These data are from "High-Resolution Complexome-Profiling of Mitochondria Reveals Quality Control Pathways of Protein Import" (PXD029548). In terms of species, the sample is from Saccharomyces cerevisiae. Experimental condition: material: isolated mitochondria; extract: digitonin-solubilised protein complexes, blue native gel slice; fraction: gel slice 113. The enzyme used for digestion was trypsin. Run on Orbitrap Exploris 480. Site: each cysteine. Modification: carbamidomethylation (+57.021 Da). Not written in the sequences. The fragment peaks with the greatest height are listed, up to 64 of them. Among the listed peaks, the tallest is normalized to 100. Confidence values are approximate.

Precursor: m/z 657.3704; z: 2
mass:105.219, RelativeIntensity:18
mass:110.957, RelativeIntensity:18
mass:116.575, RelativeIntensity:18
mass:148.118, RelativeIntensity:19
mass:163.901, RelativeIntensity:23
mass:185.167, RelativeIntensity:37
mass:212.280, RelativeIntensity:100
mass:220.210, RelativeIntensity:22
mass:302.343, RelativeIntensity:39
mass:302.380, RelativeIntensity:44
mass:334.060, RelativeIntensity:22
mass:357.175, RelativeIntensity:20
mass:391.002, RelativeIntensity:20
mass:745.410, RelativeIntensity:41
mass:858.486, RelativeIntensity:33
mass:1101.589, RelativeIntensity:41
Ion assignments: a(2) (185.167), int LNE (357.175), y(6) (745.410), y(7) (858.486), y(9) (1101.589)
Match: VLNEINEIELK
Match confidence: 90%
Other contenders: none
Theoretical neutral mass: 1312.7238 Da | Precursor error: +1.8 ppm | Cleavages seen: 3 of 10 | Source protein: MIOREX complex component 4 (MRX4, Q12467) | Observed mass: 1312.726 Da | Residues the ladder does not order: V1-L2, N3-E4, N6-K11